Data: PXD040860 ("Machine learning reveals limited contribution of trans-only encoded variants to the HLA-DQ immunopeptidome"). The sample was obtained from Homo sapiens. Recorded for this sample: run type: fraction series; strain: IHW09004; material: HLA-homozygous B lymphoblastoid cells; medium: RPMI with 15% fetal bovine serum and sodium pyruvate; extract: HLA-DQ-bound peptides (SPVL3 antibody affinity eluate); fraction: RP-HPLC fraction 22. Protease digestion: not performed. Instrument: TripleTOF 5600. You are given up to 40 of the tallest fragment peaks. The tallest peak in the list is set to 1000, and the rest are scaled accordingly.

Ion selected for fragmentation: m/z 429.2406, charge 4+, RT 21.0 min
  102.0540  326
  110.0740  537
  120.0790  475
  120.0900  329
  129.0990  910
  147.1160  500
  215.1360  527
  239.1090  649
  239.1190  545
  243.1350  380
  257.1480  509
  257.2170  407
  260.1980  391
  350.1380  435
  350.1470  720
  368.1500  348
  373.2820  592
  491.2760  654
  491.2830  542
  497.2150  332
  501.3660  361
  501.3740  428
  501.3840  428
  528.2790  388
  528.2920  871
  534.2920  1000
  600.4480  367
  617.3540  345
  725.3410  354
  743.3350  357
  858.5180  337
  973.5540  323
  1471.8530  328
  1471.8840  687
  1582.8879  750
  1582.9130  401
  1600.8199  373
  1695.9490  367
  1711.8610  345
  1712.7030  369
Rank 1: LETHFLDEEVKLIK
Probability correct: 99%
Modified residues: none; Theoretical neutral mass: 1712.9349 Da; Precursor error: -0.9 ppm; Matched intensity: 35%; Backbone bonds with an ion: 9 of 13; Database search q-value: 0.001; Protein: Ferritin light chain (FTL, P02792); Location: 130-143; Protein's organism: Homo sapiens; Neutral mass: 1712.933 Da; Stretches of unproven order: T3-H4, F5-L6, I13-K14
What each peak is:
102.05 E immonium
110.07 H immonium
120.08 F immonium
215.14 a2
243.14 b2
260.20 y2
373.28 y3
491.28 y12+++
501.37 y4
534.29 y13+++
600.45 y5
617.35 y10++
858.52 y7
973.55 y8